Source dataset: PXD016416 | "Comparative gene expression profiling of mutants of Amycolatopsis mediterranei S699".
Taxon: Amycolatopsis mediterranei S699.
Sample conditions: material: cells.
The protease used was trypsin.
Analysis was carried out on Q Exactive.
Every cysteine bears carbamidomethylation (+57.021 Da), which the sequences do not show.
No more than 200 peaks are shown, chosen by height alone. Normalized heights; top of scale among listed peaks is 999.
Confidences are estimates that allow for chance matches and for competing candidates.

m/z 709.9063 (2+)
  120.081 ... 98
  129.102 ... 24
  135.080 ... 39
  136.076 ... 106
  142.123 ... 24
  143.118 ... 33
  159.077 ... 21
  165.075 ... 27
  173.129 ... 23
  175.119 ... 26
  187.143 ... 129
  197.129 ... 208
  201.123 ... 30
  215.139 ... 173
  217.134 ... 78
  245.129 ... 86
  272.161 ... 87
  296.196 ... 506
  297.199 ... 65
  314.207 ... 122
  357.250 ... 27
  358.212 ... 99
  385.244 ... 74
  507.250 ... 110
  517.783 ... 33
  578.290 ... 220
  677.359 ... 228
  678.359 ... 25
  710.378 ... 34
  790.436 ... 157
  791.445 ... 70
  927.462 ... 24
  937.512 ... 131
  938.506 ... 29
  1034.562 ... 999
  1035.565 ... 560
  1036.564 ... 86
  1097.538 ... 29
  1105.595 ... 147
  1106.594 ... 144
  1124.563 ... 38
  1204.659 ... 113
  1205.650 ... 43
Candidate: LTVAPFLVAGTSSR
Confidence in the match: high, 99%
Modified residues: none | Chemical formula: C64H107N17O19 | Cleavages seen: 9 of 13 | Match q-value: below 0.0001 | Protein match: 5-amino-6-(5-phosphoribosylamino)uracil reductase (RAM_39230, A0A9R0P4S5) | Protein positions: 200-213 | Protein's organism: Amycolatopsis mediterranei | Neutral mass: 1417.798 Da | Stretches of unproven order: L1-T2, G10-S13
Interpreted peaks:
  120.081 Imm-F
  159.077 GT internal
  173.129 TV-CO internal
  175.119 y1
  187.143 a2
  197.129 b2-H2O
  201.123 TV internal
  215.139 b2
  245.129 y2-NH3
  272.161 TVA internal
  296.196 b3-H2O
  297.199 b3-H2O M+1
  314.207 b3
  357.250 a4
  358.212 PFL internal
  385.244 b4
  507.250 y5
  517.783 y10++
  578.290 y6
  677.359 y7
  678.359 y7 M+1
  790.436 y8
  791.445 y8 M+1
  937.512 y9
  1034.562 y10
  1035.565 y10 M+1
  1036.564 y10 M+2
  1105.595 y11
  1106.594 y11 M+1
  1204.659 y12